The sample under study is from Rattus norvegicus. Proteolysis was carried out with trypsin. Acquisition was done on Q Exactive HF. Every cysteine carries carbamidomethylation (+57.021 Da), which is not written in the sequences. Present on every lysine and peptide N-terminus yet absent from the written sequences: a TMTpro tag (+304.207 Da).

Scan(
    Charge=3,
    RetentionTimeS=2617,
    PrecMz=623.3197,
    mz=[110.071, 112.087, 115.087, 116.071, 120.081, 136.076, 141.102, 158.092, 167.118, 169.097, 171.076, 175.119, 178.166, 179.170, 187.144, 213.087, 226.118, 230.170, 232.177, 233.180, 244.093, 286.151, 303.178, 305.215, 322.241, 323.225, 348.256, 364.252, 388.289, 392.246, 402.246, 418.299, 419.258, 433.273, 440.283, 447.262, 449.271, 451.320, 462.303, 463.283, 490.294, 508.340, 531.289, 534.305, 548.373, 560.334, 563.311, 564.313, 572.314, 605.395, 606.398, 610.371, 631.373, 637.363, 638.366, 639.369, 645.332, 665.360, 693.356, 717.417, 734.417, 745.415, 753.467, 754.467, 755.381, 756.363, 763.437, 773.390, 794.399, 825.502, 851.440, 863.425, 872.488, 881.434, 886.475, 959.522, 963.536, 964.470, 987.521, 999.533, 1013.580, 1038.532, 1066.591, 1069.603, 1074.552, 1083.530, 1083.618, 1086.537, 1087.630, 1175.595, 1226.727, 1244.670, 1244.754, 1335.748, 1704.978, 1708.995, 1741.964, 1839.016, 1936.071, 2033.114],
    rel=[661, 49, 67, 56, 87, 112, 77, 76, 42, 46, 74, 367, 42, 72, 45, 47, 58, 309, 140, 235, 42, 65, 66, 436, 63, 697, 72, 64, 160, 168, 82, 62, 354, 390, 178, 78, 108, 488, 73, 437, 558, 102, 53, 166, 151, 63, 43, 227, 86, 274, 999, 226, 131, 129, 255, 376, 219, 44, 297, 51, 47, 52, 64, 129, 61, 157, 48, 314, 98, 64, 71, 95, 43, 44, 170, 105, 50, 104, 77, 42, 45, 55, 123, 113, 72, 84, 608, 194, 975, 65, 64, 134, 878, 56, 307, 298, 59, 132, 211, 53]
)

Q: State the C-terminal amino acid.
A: It is arginine (R).

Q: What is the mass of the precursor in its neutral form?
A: The expression (m/z − 1.00728) × 3 evaluates to 1866.937 Da.

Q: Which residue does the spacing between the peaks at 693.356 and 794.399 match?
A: A residue mass of 101.048, that of threonine (T), matches the observed gap of 101.043.

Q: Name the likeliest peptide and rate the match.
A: QMETSTLQNEVQR
Posterior probability: 0.99
Alternative assignments: n/a

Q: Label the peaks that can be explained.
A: 175.119: y1, 303.178: y2, 402.246: y3, 531.289: y4, 645.332: y5, 773.390: y6, 886.475: y7, 987.521: y8, 1074.552: y9, 1175.595: y10, 433.273: b1, 564.313: b2, 693.356: b3, 794.399: b4, 881.434: b5, 158.092: y1-NH3, 286.151: y2-NH3, 755.381: y6-H2O, 756.363: y6-NH3, 863.425: b5-H2O, 964.470: b6-H2O, 665.360: a3, 112.087: imm R-NH3, 305.215: whole tag